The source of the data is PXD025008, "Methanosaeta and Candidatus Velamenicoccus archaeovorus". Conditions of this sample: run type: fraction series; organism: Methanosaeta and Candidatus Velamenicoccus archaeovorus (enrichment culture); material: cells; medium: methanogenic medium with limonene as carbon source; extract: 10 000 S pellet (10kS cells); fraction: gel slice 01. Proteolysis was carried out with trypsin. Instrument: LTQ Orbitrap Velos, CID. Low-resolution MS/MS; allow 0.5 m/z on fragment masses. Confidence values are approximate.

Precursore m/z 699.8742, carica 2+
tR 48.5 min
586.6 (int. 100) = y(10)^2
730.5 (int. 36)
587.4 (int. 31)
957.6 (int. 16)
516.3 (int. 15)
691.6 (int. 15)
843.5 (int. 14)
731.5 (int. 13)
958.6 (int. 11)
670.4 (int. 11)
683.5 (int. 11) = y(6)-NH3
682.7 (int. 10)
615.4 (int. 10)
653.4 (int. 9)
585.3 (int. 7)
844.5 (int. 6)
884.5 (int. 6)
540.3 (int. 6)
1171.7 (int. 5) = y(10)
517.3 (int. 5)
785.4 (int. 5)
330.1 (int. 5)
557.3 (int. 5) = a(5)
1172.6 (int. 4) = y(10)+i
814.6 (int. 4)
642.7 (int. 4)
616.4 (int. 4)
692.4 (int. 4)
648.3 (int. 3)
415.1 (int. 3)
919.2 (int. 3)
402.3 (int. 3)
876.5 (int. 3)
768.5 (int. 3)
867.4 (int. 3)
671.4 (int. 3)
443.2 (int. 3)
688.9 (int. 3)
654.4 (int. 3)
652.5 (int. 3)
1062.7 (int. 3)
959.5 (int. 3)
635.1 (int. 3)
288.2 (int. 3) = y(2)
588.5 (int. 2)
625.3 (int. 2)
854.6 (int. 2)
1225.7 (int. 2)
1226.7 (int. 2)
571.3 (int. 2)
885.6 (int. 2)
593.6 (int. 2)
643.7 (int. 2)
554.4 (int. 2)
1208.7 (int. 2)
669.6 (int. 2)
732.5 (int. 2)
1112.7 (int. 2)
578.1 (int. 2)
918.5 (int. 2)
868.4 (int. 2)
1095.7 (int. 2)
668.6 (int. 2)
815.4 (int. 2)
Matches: {"NLPM[Oxidation]LNDPTVLR": "85%", "anything else": "15%"}
PTMs: oxidation on M4; Formula: C60H103N17O19S; Theoretical neutral mass: 1397.7337 Da; Mass error: +0.1 ppm; Explained intensity: 27%; Cleavages seen: 2 of 11; Neutral mass: 1397.734 Da